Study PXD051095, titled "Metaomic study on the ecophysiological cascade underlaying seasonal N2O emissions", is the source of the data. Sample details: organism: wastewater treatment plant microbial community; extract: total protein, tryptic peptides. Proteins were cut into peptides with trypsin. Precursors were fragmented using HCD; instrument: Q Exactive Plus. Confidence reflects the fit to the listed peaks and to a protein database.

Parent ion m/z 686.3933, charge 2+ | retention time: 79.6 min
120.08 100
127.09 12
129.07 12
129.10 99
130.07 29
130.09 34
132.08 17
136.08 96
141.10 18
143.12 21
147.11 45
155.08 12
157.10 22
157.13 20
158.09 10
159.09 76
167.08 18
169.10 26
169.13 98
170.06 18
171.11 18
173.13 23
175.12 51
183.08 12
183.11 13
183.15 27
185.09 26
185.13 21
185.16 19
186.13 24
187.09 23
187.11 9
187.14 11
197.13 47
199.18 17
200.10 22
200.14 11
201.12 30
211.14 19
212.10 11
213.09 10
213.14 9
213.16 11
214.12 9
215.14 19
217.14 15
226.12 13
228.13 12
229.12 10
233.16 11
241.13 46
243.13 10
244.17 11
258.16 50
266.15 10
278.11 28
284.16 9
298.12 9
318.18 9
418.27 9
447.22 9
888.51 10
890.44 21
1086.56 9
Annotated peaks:
mz,ion
147.11,y_1+ +K
418.27,y_4+ +TGI
888.51,y_8+
201.12,b_2+ +LS
129.10,y_1-H2O+
130.09,y_1-NH3+
183.11,b_2-H2O+
173.13,a_2+
Peptide: LSPSVDLLETGIK
Confidence: tentative